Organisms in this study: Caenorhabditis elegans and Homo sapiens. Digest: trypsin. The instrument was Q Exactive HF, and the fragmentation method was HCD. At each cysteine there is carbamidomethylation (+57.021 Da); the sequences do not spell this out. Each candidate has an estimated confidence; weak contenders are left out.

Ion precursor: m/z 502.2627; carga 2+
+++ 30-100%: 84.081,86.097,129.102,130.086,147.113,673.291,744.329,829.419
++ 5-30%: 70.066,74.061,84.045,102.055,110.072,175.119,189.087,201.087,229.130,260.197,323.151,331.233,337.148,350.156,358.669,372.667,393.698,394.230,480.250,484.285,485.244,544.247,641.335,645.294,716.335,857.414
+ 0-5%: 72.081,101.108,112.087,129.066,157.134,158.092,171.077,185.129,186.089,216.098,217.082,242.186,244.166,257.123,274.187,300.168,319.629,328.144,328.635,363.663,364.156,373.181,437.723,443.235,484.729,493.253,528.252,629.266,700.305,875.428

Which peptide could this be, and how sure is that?
TN[+0.9840]RGNEALK
Certainty: 95%

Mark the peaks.
74.061 -> a1, 84.045 -> imm(E-H2O), 84.081 -> imm(K-NH3), 86.097 -> imm(L/I), 101.108 -> imm(K), 102.055 -> imm(E), 112.087 -> imm(R-NH3), 129.102 -> y1-H2O, 130.086 -> y1-NH3, 147.113 -> y1, 157.134 -> AL-CO internal, 185.129 -> AL internal, 189.087 -> a2, 201.087 -> EA internal, 217.082 -> b2, 242.186 -> y2-H2O, 260.197 -> y2, 328.144 -> b6-H2O^2+, 328.635 -> b6-NH3^2+, 331.233 -> y3, 337.148 -> b6^2+, 363.663 -> b7-H2O^2+, 364.156 -> b7-NH3^2+, 372.667 -> b7^2+, 373.181 -> b3, 493.253 -> parent-H2O^2+, 544.247 -> b5, 645.294 -> a6, 673.291 -> b6, 716.335 -> a7, 744.329 -> b7, 829.419 -> a8, 857.414 -> b8